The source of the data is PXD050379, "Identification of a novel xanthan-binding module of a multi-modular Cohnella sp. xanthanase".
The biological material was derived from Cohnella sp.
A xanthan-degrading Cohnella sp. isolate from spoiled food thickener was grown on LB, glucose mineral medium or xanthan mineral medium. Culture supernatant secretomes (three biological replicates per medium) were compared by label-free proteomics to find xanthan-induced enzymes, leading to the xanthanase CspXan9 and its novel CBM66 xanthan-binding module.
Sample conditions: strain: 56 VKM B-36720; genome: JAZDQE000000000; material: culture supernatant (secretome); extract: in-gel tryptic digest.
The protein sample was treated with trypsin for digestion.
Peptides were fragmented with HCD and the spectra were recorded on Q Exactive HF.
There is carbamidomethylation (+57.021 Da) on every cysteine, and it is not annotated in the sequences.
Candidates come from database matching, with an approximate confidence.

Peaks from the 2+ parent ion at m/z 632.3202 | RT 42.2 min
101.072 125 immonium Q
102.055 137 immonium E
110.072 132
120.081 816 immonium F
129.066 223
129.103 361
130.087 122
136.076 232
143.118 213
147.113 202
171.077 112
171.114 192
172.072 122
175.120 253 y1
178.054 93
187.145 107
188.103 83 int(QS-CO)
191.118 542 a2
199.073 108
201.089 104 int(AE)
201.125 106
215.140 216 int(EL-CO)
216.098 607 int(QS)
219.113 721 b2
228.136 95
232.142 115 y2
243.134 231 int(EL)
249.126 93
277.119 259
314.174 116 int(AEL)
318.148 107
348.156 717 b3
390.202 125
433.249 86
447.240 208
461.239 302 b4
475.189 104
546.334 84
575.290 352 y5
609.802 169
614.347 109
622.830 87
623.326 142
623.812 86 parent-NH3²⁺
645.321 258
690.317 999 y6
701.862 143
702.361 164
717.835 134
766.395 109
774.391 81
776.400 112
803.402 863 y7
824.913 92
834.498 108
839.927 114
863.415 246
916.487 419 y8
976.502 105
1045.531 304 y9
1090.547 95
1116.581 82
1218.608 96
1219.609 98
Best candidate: FAELIDQSQGR
Estimated confidence: near certain
Monoisotopic mass: 1262.6255 Da
Precursor error: +0.3 ppm
Share of listed intensity explained: 57%
Cleavages seen: 7 of 10
From protein: RNase adapter RapZ (rapZ, A0ABT6TPN3)
Neutral mass: 1262.626 Da
Order not fixed by the main ion series: F1-A2, Q7-Q9